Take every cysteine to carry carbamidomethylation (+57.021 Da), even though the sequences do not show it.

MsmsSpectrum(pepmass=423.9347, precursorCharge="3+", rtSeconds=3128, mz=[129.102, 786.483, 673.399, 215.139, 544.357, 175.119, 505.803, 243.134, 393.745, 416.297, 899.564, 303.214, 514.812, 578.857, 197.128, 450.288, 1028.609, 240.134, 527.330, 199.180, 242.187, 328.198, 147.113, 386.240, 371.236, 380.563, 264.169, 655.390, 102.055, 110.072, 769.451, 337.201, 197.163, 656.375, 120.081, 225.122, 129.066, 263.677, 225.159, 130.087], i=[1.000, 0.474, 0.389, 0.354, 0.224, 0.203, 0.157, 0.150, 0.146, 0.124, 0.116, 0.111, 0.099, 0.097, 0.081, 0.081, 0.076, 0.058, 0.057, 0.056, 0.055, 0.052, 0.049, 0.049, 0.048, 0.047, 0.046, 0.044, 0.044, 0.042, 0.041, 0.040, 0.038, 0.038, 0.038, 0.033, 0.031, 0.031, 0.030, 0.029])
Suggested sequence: LKEILEQIKR
Estimated probability: 99%
Mods: none
Chemical formula: C57H104N16O16
Calculated monoisotopic mass: 1268.7816 Da
Precursor error: +0.5 ppm
Matched intensity: 68%
Bonds covered: 9 of 9
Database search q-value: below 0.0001
Taxon: Helicobacter cinaedi
Ion assignments: immonium E (102.06), y1 (175.12), internal EI-28 (215.14), internal EI-18 (225.12), b2-17 (225.16), b2 (242.19), internal EI (243.13), y4-17(2+) (264.17), y2 (303.21), y5-18(2+) (328.20), y5(2+) (337.20), y9(3+) (386.24), y6(2+) (393.75), y3 (416.30), y7(2+) (450.29), y8-18(2+) (505.80), y8(2+) (514.81), y4-17 (527.33), y4 (544.36), y9(2+) (578.86), y5-18 (655.39), y5-17 (656.38), y5 (673.40), y6-17 (769.45), y6 (786.48), y7 (899.56), y8 (1028.61)

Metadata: Species: Helicobacter cinaedi CCUG 18818 = ATCC BAA-847. Experimental condition: strain: ATCC BAA-847. Protease for the digest: trypsin. The experiment used Q Exactive HF as its mass spectrometer.